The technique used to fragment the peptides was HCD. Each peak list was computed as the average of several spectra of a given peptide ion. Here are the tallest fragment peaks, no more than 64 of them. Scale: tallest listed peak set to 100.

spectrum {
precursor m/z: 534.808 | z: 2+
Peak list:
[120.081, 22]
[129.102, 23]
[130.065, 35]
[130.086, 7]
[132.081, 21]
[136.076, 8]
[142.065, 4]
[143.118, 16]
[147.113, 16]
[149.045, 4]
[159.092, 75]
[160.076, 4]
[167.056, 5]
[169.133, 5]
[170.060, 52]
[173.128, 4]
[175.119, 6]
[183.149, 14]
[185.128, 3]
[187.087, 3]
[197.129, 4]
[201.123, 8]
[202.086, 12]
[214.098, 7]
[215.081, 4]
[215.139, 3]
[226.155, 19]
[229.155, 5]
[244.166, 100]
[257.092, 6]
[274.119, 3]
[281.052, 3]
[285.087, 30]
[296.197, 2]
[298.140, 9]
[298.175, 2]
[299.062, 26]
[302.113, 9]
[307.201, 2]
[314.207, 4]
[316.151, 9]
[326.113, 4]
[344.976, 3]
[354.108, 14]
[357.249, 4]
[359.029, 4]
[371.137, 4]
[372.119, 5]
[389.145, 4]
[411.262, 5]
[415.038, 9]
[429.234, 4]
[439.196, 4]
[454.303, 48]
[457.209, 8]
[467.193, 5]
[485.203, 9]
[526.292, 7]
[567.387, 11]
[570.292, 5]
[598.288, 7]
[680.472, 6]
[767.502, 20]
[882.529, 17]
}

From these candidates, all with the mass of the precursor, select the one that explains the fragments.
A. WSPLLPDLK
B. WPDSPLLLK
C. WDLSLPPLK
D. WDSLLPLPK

D fits best. Matched fragment ions of the b and y series: 3 for A, 2 for B, 7 for C and 10 for D.

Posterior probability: 0.99
Matched peaks: y1 +K at 147.113, y2 +P at 244.166, y3 +L at 357.249, y4 +P at 454.303, y5 +L at 567.387, y6 +L at 680.472, y7 +S at 767.502, y8 +D at 882.529, b2 +WD at 302.113, b3 +S at 389.145, y1-H2O at 129.102, y1-NH3 at 130.086, y2-H2O at 226.155, b3-H2O at 371.137, a2 at 274.119, precursor-NH3²⁺ at 526.292, int(SL-CO) at 173.128, int(SL) at 201.123, int(SLL-H2O) at 296.197, int(DSL-H2O) at 298.140, int(SLL) at 314.207, int(DSL) at 316.151, int(SLLP) at 411.262, int(DSLL) at 429.234, W immonium at 159.092